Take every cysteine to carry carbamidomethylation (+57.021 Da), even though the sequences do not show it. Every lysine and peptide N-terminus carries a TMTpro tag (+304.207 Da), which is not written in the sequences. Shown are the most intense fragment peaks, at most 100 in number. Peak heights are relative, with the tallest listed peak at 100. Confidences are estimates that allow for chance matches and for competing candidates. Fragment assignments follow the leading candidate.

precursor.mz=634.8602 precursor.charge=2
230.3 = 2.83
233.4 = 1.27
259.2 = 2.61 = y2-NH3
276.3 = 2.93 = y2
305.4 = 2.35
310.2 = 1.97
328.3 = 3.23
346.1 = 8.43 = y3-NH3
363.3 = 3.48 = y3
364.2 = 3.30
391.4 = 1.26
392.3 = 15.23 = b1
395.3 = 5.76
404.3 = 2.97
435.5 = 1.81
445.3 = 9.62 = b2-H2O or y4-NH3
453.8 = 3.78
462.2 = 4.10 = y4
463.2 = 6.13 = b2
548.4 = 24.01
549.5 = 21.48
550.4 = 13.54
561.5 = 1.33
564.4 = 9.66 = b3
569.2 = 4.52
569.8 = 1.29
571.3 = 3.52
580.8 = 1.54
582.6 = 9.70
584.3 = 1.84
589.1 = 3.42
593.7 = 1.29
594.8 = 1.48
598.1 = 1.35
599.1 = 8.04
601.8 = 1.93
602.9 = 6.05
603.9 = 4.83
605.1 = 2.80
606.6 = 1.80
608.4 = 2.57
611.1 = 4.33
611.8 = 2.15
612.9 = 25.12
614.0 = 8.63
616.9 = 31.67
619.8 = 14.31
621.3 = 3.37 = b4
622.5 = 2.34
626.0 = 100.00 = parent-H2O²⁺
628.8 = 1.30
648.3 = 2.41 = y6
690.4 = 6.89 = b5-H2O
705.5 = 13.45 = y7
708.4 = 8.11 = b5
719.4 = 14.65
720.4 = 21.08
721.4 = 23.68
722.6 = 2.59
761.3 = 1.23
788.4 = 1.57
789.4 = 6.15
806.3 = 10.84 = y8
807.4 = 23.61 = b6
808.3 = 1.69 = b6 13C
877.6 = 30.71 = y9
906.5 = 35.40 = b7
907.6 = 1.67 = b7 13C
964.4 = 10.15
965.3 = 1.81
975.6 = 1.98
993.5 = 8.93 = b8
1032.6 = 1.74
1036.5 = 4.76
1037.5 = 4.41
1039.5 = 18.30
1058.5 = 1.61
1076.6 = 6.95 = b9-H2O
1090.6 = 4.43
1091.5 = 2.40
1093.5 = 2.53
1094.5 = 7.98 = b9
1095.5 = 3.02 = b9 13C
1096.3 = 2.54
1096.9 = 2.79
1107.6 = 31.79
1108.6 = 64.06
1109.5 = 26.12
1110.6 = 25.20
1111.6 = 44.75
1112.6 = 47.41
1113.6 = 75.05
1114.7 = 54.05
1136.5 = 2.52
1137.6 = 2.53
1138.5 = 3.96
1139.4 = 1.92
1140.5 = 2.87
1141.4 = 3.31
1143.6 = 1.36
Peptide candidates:
  SATGSVVSTR [0.99]
Elemental formula: C46[13C]7H94N14[15N]2O19
Monoisotopic mass: 1267.7057 Da
Precursor error: +0.1 ppm
Explained intensity: 30%
Cleavages seen: 9 of 9
Taxon: Homo sapiens
Neutral mass: 1267.706 Da
Order not shown by the fragments: none

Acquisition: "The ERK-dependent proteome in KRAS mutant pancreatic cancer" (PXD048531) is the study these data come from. The sample was taken from Homo sapiens. enzyme=trypsin. The measurements used Orbitrap Fusion Lumos as the mass spectrometer and CID for fragmentation. Low-resolution MS/MS; allow 0.5 m/z on fragment masses.